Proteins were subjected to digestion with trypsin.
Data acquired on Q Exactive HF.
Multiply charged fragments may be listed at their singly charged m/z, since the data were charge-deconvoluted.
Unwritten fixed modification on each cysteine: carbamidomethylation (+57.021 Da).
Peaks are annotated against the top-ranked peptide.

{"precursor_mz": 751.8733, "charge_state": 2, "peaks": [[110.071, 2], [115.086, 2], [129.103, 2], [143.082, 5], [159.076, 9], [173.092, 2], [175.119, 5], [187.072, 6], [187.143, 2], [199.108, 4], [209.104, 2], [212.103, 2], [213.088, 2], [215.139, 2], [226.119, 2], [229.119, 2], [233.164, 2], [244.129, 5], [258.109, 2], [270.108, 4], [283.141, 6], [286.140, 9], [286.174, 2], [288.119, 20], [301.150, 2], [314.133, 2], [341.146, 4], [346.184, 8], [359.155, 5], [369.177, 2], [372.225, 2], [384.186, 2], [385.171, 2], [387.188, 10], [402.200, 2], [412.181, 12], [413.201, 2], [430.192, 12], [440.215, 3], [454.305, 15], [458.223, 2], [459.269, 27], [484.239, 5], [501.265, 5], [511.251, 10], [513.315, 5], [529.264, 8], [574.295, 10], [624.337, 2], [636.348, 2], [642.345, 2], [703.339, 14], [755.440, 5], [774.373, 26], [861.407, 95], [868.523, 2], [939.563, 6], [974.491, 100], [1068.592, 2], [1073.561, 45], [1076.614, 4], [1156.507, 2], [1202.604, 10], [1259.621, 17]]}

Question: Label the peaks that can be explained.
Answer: y1+ +R at 175.119 | y4+ +GGG at 346.184 | y5+ +L at 459.269 | y6+ +D at 574.295 | y7+ +E at 703.339 | y8+ +A at 774.373 | y9+ +S at 861.407 | y10+ +I at 974.491 | y11+ +V at 1073.561 | y12+ +E at 1202.604 | y13+ +G at 1259.621 | b2+ +AA at 143.082 | b3+ +T at 244.129 | b4+ +G at 301.150 | b5+ +E at 430.192 | b6+ +V at 529.264 | b7+ +I at 642.345 | b3-H2O+ at 226.119 | b4-H2O+ at 283.141 | b5-H2O+ at 412.181 | b6-H2O+ at 511.251 | b7-H2O+ at 624.337 | a2+ at 115.086 | a5+ at 402.200 | a6+ at 501.265 | int(TG) at 159.076 | int(AT) at 173.092 | int(GE) at 187.072 | int(EV) at 229.119 | int(TGE-H2O) at 270.108 | int(GEV) at 286.140 | int(TGE) at 288.119 | int(ATGE) at 359.155 | int(TGEV) at 387.188

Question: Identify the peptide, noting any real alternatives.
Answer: AATGEVISAEDLGGGR - very high